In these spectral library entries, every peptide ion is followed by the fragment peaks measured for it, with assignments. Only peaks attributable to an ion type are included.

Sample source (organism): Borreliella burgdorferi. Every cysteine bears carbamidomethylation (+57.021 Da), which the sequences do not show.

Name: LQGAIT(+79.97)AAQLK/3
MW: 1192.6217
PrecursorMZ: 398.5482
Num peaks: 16
86.097 3 imm. L/I
101.071 18 imm. Q
129.103 12 y1-H2O
130.087 7 y1-NH3
147.113 13 y1
214.155 4 a2
224.140 3 b2-H2O
242.150 4 b2
242.187 3 y2-H2O
260.197 32 y2
313.188 6 int. AQL
370.246 13 y3-H2O
371.230 19 y3-NH3
388.256 18 y3
442.266 3 y4-NH3
459.293 100 y4
Assignment confidence: 99%